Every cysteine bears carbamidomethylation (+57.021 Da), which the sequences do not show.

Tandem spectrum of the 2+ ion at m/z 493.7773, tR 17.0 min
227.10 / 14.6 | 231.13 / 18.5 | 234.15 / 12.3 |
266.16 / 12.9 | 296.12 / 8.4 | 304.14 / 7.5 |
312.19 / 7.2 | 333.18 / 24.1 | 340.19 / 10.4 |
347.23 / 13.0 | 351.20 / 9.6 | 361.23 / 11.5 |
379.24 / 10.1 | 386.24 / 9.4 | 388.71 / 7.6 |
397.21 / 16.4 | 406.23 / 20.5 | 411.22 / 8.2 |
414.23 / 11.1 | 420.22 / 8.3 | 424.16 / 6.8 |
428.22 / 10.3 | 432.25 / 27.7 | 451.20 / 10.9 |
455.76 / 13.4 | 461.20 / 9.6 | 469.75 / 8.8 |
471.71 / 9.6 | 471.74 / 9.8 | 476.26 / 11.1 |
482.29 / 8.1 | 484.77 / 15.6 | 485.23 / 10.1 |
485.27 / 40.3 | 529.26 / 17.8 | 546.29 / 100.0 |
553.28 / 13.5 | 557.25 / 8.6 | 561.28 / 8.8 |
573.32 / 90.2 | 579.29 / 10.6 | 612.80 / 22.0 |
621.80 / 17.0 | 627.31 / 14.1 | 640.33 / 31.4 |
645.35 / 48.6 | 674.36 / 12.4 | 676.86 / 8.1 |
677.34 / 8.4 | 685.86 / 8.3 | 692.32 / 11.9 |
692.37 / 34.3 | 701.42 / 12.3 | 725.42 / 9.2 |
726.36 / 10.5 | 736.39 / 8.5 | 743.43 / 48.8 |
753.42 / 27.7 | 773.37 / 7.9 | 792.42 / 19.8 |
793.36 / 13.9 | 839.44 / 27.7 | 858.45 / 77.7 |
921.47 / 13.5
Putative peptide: KDGLPEISK
Assignment confidence: high
Next best: nothing close
Formula: C43H75N11O15
Matched intensity: 34%
Backbone bonds with an ion: 5 of 8
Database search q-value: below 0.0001
Neutral mass: 985.540 Da
Fragment annotation:
227.10 / 14.6 [b2-NH3] | 231.13 / 18.5 [unknown] | 234.15 / 12.3 [unknown] |
266.16 / 12.9 [unknown] | 296.12 / 8.4 [unknown] | 304.14 / 7.5 [unknown] |
312.19 / 7.2 [unknown] | 333.18 / 24.1 [unknown] | 340.19 / 10.4 [unknown] |
347.23 / 13.0 [y3] | 351.20 / 9.6 [unknown] | 361.23 / 11.5 [unknown] |
379.24 / 10.1 [unknown] | 386.24 / 9.4 [unknown] | 388.71 / 7.6 [unknown] |
397.21 / 16.4 [b4-NH3] | 406.23 / 20.5 [unknown] | 411.22 / 8.2 [unknown] |
414.23 / 11.1 [b4] | 420.22 / 8.3 [unknown] | 424.16 / 6.8 [unknown] |
428.22 / 10.3 [unknown] | 432.25 / 27.7 [unknown] | 451.20 / 10.9 [unknown] |
455.76 / 13.4 [unknown] | 461.20 / 9.6 [unknown] | 469.75 / 8.8 [unknown] |
471.71 / 9.6 [unknown] | 471.74 / 9.8 [unknown] | 476.26 / 11.1 [unknown] |
482.29 / 8.1 [unknown] | 484.77 / 15.6 [precursor-H2O++] | 485.23 / 10.1 [unknown] |
485.27 / 40.3 [precursor-NH3++] | 529.26 / 17.8 [unknown] | 546.29 / 100.0 [unknown] |
553.28 / 13.5 [unknown] | 557.25 / 8.6 [unknown] | 561.28 / 8.8 [unknown] |
573.32 / 90.2 [y5] | 579.29 / 10.6 [unknown] | 612.80 / 22.0 [unknown] |
621.80 / 17.0 [unknown] | 627.31 / 14.1 [unknown] | 640.33 / 31.4 [b6] |
645.35 / 48.6 [unknown] | 674.36 / 12.4 [unknown] | 676.86 / 8.1 [unknown] |
677.34 / 8.4 [unknown] | 685.86 / 8.3 [unknown] | 692.32 / 11.9 [unknown] |
692.37 / 34.3 [unknown] | 701.42 / 12.3 [unknown] | 725.42 / 9.2 [y7-H2O] |
726.36 / 10.5 [unknown] | 736.39 / 8.5 [unknown] | 743.43 / 48.8 [y7] |
753.42 / 27.7 [b7] | 773.37 / 7.9 [unknown] | 792.42 / 19.8 [unknown] |
793.36 / 13.9 [unknown] | 839.44 / 27.7 [unknown] | 858.45 / 77.7 [y8] |
921.47 / 13.5 [unknown]

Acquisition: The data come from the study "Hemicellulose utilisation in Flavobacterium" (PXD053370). Organism of origin: Flavobacterium sp. F52. Experimental condition: strain: DSM2064 (UW101); material: whole cells; medium: minimal A medium with xyloglucan. The protein sample was treated with trypsin for digestion. The mass spectrometer used for acquisition was Orbitrap Fusion.